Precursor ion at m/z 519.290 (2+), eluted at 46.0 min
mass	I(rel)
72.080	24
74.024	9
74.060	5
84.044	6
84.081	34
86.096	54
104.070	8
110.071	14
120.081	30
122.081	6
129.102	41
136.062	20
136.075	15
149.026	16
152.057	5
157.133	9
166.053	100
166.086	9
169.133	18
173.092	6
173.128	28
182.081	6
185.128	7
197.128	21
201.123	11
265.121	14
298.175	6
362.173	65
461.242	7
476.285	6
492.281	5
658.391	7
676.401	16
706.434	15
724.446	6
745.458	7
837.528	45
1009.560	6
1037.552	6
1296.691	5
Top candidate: LAKYTVPVM[Oxidation] - 0.99
Molecular formula: C48H80N10O13S; Matched intensity: 59%; Bonds covered: 6 of 8; Source protein: Mediator of RNA polymerase II transcription subunit 12 (MED12, Q93074); Species: Homo sapiens; Precursor neutral mass: 1036.565 Da; Order not shown by the fragments: L1-A2, K3-Y4
Fragment matches: 72.08: imm. V | 74.06: imm. T | 84.08: imm. K-NH3 | 86.10: imm. L/I | 136.08: imm. Y | 157.13: a2 | 166.05: y1 | 169.13: int(VP-CO) | 185.13: b2 | 197.13: int(VP) | 201.12: y2-CH4SO | 265.12: y2 | 298.18: y3-CH4SO | 362.17: y3 | 461.24: y4 | 476.29: b4 | 492.28: int(KYTV) | 658.39: b6-H2O | 676.40: b6

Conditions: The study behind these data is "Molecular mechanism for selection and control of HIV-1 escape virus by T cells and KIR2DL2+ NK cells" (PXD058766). The study's record names Homo sapiens and Human immunodeficiency virus 1. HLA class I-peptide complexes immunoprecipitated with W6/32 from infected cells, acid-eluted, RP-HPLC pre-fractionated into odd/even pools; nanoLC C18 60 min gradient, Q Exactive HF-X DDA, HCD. Recorded for this sample: strain: CD4.221-C*12:02; material: B lymphoblastoid cells; treatment: HIV-1 NL4-3 infection; genotype: virus wild type; time: 3 days post infection; extract: HLA class I peptides (W6/32 immunoprecipitation); fraction: odd fraction pool. The experiment did not involve protease digestion of the sample.